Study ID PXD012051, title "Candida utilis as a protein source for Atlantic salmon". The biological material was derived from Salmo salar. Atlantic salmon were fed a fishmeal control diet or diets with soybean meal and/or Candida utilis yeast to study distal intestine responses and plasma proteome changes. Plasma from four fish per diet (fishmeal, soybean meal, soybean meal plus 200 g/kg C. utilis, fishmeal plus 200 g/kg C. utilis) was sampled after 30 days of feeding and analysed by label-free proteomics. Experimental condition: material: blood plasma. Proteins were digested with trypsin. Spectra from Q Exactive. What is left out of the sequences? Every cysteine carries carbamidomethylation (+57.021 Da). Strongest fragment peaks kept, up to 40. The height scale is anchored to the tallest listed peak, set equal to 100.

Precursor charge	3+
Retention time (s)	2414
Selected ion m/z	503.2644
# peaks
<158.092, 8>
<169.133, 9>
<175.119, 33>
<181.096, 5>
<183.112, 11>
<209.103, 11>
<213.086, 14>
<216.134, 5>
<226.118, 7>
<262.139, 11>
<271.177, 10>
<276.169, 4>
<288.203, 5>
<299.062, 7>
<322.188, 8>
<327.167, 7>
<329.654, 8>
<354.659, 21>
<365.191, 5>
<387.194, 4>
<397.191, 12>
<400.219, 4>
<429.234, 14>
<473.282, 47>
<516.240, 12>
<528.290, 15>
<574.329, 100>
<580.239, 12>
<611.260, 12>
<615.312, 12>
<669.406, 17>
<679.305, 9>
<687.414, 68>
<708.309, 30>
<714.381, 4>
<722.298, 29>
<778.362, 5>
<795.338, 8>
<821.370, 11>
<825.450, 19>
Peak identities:
574.329 y(5)
687.414 y(6)
473.282 y(4)
175.119 y(1)
722.298 b(6)
669.406 y(6)-H2O
821.370 b(7)
271.177 y(2)-NH3
158.092 y(1)-NH3
327.167 b(3)-H2O
216.134 b(2)
288.203 y(2)
400.219 internal LTGQ
Likeliest peptide: SKETM(ox)EVLTGQIR
Estimated probability: 99%
Calculated mass: 1506.7712 Da | Mass error: +0.1 ppm | Backbone bonds with an ion: 7 of 12 | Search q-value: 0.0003 | From protein: Sex hormone-binding globulin (shbg, A0A1S3N6W1) | Protein's organism: Salmo salar | Precursor neutral mass: 1506.771 Da